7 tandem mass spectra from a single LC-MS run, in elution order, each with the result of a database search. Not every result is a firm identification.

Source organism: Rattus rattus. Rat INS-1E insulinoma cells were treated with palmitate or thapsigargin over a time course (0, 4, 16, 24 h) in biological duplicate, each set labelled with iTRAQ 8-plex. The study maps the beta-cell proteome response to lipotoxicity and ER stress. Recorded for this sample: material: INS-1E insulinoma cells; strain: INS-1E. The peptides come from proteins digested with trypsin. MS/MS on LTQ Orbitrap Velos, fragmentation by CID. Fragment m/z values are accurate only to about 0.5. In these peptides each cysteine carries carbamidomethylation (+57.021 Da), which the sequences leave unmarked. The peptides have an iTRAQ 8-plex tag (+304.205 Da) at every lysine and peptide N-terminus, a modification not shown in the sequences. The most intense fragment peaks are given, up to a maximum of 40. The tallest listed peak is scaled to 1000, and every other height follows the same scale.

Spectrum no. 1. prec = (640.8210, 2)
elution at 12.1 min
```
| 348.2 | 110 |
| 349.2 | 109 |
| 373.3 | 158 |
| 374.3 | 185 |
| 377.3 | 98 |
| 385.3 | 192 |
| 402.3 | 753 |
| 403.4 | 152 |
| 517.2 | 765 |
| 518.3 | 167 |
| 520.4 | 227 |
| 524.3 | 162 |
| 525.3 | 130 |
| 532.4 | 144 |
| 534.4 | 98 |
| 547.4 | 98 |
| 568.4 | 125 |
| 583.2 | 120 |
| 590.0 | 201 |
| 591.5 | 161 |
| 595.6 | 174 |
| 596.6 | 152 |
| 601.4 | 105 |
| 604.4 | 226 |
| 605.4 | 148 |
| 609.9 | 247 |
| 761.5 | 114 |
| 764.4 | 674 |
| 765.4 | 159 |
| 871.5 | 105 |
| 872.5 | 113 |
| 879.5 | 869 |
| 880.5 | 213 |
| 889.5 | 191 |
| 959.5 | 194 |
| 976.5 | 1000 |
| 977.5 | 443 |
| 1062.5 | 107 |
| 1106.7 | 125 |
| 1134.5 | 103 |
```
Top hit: SQEDDLNR (80%)
Measured neutral mass: 1279.627 Da
Peak annotations:
```
| 348.2 | 110 | <n/a>
| 349.2 | 109 | <n/a>
| 373.3 | 158 | <n/a>
| 374.3 | 185 | <n/a>
| 377.3 | 98 | <n/a>
| 385.3 | 192 | <y3-NH3>
| 402.3 | 753 | <y3>
| 403.4 | 152 | <y3 M+1>
| 517.2 | 765 | <y4>
| 518.3 | 167 | <y4 M+1>
| 520.4 | 227 | <b2>
| 524.3 | 162 | <n/a>
| 525.3 | 130 | <n/a>
| 532.4 | 144 | <n/a>
| 534.4 | 98 | <n/a>
| 547.4 | 98 | <n/a>
| 568.4 | 125 | <n/a>
| 583.2 | 120 | <n/a>
| 590.0 | 201 | <n/a>
| 591.5 | 161 | <n/a>
| 595.6 | 174 | <n/a>
| 596.6 | 152 | <n/a>
| 601.4 | 105 | <n/a>
| 604.4 | 226 | <n/a>
| 605.4 | 148 | <n/a>
| 609.9 | 247 | <n/a>
| 761.5 | 114 | <y6>
| 764.4 | 674 | <b4>
| 765.4 | 159 | <b4 M+1>
| 871.5 | 105 | <n/a>
| 872.5 | 113 | <n/a>
| 879.5 | 869 | <b5>
| 880.5 | 213 | <b5 M+1>
| 889.5 | 191 | <y7>
| 959.5 | 194 | <n/a>
| 976.5 | 1000 | <n/a>
| 977.5 | 443 | <n/a>
| 1062.5 | 107 | <n/a>
| 1106.7 | 125 | <b7>
| 1134.5 | 103 | <n/a>
```

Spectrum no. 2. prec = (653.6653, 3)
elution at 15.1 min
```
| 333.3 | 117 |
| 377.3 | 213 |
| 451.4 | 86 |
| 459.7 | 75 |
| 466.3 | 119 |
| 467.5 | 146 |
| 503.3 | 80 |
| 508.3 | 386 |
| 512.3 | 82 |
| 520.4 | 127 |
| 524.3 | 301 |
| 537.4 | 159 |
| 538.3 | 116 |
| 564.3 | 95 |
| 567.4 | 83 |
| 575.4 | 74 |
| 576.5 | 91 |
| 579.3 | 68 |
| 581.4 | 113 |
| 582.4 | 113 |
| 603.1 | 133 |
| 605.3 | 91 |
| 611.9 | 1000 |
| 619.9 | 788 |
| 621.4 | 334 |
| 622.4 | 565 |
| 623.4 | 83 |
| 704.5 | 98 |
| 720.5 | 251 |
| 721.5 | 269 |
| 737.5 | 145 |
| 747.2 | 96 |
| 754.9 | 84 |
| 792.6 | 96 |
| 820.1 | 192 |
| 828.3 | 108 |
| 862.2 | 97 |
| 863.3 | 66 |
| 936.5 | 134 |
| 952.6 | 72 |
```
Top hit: no confident match
Measured neutral mass: 1957.974 Da

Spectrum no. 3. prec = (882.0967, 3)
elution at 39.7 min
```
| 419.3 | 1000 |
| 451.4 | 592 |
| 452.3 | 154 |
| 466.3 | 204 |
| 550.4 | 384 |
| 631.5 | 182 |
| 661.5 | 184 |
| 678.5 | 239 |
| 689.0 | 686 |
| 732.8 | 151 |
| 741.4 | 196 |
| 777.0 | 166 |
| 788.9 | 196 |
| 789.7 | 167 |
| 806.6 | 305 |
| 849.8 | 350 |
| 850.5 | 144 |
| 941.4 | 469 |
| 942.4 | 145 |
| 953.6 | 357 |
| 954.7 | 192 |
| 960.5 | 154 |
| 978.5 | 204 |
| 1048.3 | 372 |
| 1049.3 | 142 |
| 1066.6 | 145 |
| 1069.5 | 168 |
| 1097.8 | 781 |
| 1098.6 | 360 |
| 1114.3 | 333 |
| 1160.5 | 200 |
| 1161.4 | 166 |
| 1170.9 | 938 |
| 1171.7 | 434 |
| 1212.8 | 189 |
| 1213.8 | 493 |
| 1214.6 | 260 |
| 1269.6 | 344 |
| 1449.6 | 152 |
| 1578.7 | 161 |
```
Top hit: NPGM[Oxidation]GNGDDEAAELM[Oxidation]QQVK (98%)
PTMs: oxidation on M4 and oxidation on M15; Formula: C94[13C]14H178N30[15N]2O40S2; Error: -1.8 ppm; Bonds covered: 8 of 18; Measured neutral mass: 2643.268 Da
Peak annotations:
```
| 419.3 | 1000 | <b1>
| 451.4 | 592 | <y1>
| 452.3 | 154 | <y1 M+1>
| 466.3 | 204 | <n/a>
| 550.4 | 384 | <y2>
| 631.5 | 182 | <n/a>
| 661.5 | 184 | <y3-NH3>
| 678.5 | 239 | <y3>
| 689.0 | 686 | <n/a>
| 732.8 | 151 | <n/a>
| 741.4 | 196 | <n/a>
| 777.0 | 166 | <n/a>
| 788.9 | 196 | <n/a>
| 789.7 | 167 | <n/a>
| 806.6 | 305 | <y4>
| 849.8 | 350 | <n/a>
| 850.5 | 144 | <n/a>
| 941.4 | 469 | <n/a>
| 942.4 | 145 | <n/a>
| 953.6 | 357 | <y5>
| 954.7 | 192 | <y5 M+1>
| 960.5 | 154 | <n/a>
| 978.5 | 204 | <n/a>
| 1048.3 | 372 | <b17 2+>
| 1049.3 | 142 | <n/a>
| 1066.6 | 145 | <y6>
| 1069.5 | 168 | <n/a>
| 1097.8 | 781 | <b18 2+>
| 1098.6 | 360 | <n/a>
| 1114.3 | 333 | <n/a>
| 1160.5 | 200 | <n/a>
| 1161.4 | 166 | <n/a>
| 1170.9 | 938 | <n/a>
| 1171.7 | 434 | <n/a>
| 1212.8 | 189 | <n/a>
| 1213.8 | 493 | <n/a>
| 1214.6 | 260 | <n/a>
| 1269.6 | 344 | <n/a>
| 1449.6 | 152 | <b12>
| 1578.7 | 161 | <b13>
```

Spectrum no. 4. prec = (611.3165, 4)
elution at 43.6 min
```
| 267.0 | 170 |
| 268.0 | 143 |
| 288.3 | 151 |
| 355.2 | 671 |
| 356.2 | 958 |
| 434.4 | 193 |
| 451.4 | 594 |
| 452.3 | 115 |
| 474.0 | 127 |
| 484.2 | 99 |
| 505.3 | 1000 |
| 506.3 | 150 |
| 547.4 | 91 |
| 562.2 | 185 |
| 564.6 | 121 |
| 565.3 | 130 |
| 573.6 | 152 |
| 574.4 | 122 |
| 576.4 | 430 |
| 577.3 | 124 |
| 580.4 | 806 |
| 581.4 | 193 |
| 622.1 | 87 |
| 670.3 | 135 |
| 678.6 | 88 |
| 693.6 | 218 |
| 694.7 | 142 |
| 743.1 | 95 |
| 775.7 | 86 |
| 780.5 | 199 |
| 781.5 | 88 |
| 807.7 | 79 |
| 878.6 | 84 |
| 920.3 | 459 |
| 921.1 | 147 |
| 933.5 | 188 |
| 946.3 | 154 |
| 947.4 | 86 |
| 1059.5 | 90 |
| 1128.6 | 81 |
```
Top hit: EAVPQEEGEEM[Oxidation]ISLEK (90%)
PTMs: oxidation on M11; Formula: C90[13C]14H172N24[15N]2O38S; Error: -3.6 ppm; Bonds covered: 10 of 15; Measured neutral mass: 2441.237 Da
Peak annotations:
```
| 267.0 | 170 | <n/a>
| 268.0 | 143 | <n/a>
| 288.3 | 151 | <n/a>
| 355.2 | 671 | <n/a>
| 356.2 | 958 | <n/a>
| 434.4 | 193 | <b1 or y1-NH3>
| 451.4 | 594 | <y1>
| 452.3 | 115 | <y1 M+1>
| 474.0 | 127 | <n/a>
| 484.2 | 99 | <n/a>
| 505.3 | 1000 | <b2>
| 506.3 | 150 | <b2 M+1>
| 547.4 | 91 | <n/a>
| 562.2 | 185 | <n/a>
| 564.6 | 121 | <n/a>
| 565.3 | 130 | <n/a>
| 573.6 | 152 | <n/a>
| 574.4 | 122 | <n/a>
| 576.4 | 430 | <a3>
| 577.3 | 124 | <n/a>
| 580.4 | 806 | <y2>
| 581.4 | 193 | <y2 M+1>
| 622.1 | 87 | <n/a>
| 670.3 | 135 | <n/a>
| 678.6 | 88 | <y9 2+>
| 693.6 | 218 | <y3>
| 694.7 | 142 | <n/a>
| 743.1 | 95 | <y10 2+>
| 775.7 | 86 | <b11 2+>
| 780.5 | 199 | <y4>
| 781.5 | 88 | <y4 M+1>
| 807.7 | 79 | <y11 2+>
| 878.6 | 84 | <n/a>
| 920.3 | 459 | <y13 2+>
| 921.1 | 147 | <n/a>
| 933.5 | 188 | <n/a>
| 946.3 | 154 | <n/a>
| 947.4 | 86 | <n/a>
| 1059.5 | 90 | <n/a>
| 1128.6 | 81 | <n/a>
```

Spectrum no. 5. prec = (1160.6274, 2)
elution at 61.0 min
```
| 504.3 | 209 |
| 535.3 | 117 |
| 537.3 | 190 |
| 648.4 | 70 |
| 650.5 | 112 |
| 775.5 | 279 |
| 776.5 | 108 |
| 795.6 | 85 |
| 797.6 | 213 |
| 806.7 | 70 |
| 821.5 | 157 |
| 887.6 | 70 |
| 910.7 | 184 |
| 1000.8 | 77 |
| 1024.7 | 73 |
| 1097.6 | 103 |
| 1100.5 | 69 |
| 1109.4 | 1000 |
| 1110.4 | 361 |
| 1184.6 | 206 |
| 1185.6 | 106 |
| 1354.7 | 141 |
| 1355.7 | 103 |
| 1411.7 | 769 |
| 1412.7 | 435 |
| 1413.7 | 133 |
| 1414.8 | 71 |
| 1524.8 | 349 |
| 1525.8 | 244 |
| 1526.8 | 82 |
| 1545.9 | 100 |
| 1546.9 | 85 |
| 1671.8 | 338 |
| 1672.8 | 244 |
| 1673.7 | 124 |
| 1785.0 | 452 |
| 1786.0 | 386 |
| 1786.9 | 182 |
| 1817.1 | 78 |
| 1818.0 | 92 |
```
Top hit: AQQYWQPLYAHLLTQR (35%)
Measured neutral mass: 2319.240 Da
Peak annotations:
```
| 504.3 | 209 | <b2>
| 535.3 | 117 | <n/a>
| 537.3 | 190 | <n/a>
| 648.4 | 70 | <n/a>
| 650.5 | 112 | <n/a>
| 775.5 | 279 | <n/a>
| 776.5 | 108 | <n/a>
| 795.6 | 85 | <b4>
| 797.6 | 213 | <n/a>
| 806.7 | 70 | <n/a>
| 821.5 | 157 | <y7-NH3>
| 887.6 | 70 | <n/a>
| 910.7 | 184 | <n/a>
| 1000.8 | 77 | <n/a>
| 1024.7 | 73 | <n/a>
| 1097.6 | 103 | <y9-NH3>
| 1100.5 | 69 | <n/a>
| 1109.4 | 1000 | <b6>
| 1110.4 | 361 | <b6 M+1>
| 1184.6 | 206 | <n/a>
| 1185.6 | 106 | <n/a>
| 1354.7 | 141 | <n/a>
| 1355.7 | 103 | <n/a>
| 1411.7 | 769 | <n/a>
| 1412.7 | 435 | <n/a>
| 1413.7 | 133 | <n/a>
| 1414.8 | 71 | <n/a>
| 1524.8 | 349 | <n/a>
| 1525.8 | 244 | <n/a>
| 1526.8 | 82 | <n/a>
| 1545.9 | 100 | <n/a>
| 1546.9 | 85 | <n/a>
| 1671.8 | 338 | <y13-NH3>
| 1672.8 | 244 | <n/a>
| 1673.7 | 124 | <n/a>
| 1785.0 | 452 | <n/a>
| 1786.0 | 386 | <n/a>
| 1786.9 | 182 | <n/a>
| 1817.1 | 78 | <y14>
| 1818.0 | 92 | <y14 M+1>
```

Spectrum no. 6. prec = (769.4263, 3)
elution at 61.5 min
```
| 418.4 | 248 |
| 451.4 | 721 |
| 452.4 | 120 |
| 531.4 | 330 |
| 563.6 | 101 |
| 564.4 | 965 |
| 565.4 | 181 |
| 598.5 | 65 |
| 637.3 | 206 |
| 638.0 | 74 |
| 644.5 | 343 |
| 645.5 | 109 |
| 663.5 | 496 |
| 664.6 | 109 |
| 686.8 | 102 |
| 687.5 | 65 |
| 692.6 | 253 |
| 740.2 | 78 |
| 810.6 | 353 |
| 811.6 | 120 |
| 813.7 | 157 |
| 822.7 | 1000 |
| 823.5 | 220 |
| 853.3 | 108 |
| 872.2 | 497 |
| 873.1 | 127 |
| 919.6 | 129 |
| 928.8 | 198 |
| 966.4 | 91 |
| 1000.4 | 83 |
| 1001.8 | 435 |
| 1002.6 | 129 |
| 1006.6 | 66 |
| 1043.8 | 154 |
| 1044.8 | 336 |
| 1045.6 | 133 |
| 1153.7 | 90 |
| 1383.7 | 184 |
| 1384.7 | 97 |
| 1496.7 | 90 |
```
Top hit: LIIDCSFDDLM[Oxidation]VLK (99%)
PTMs: oxidation on M11; Formula: C89[13C]14H172N22[15N]2O30S2; Error: +2.1 ppm; Bonds covered: 9 of 13; Measured neutral mass: 2305.257 Da
Peak annotations:
```
| 418.4 | 248 | <b1>
| 451.4 | 721 | <y1>
| 452.4 | 120 | <y1 M+1>
| 531.4 | 330 | <b2>
| 563.6 | 101 | <n/a>
| 564.4 | 965 | <y2>
| 565.4 | 181 | <y2 M+1>
| 598.5 | 65 | <n/a>
| 637.3 | 206 | <n/a>
| 638.0 | 74 | <n/a>
| 644.5 | 343 | <b3>
| 645.5 | 109 | <n/a>
| 663.5 | 496 | <y3>
| 664.6 | 109 | <y3 M+1>
| 686.8 | 102 | <n/a>
| 687.5 | 65 | <n/a>
| 692.6 | 253 | <b9 2+>
| 740.2 | 78 | <b10-H2O 2+>
| 810.6 | 353 | <y4>
| 811.6 | 120 | <y4 M+1>
| 813.7 | 157 | <b11-H2O 2+>
| 822.7 | 1000 | <b11 2+>
| 823.5 | 220 | <n/a>
| 853.3 | 108 | <n/a>
| 872.2 | 497 | <b12 2+>
| 873.1 | 127 | <n/a>
| 919.6 | 129 | <b5 or b13-H2O 2+>
| 928.8 | 198 | <b13 2+>
| 966.4 | 91 | <n/a>
| 1000.4 | 83 | <n/a>
| 1001.8 | 435 | <n/a>
| 1002.6 | 129 | <n/a>
| 1006.6 | 66 | <b6>
| 1043.8 | 154 | <n/a>
| 1044.8 | 336 | <n/a>
| 1045.6 | 133 | <n/a>
| 1153.7 | 90 | <y7 or b7>
| 1383.7 | 184 | <b9>
| 1384.7 | 97 | <b9 M+1>
| 1496.7 | 90 | <b10>
```

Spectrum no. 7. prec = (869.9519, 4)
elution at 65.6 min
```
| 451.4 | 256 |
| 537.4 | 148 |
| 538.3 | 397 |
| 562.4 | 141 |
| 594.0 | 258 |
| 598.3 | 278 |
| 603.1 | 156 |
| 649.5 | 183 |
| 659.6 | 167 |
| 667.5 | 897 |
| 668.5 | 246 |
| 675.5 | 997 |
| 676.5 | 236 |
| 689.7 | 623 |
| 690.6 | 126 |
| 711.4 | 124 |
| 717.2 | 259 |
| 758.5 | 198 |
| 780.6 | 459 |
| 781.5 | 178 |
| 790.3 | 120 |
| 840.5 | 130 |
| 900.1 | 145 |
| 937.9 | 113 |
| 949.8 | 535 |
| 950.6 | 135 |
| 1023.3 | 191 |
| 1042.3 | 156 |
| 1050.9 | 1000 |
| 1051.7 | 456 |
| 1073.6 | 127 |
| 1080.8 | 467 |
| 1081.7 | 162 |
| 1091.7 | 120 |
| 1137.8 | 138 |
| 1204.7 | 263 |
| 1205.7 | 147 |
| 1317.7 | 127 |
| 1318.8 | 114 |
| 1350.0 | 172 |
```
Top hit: no peptide assigned
Measured neutral mass: 3475.778 Da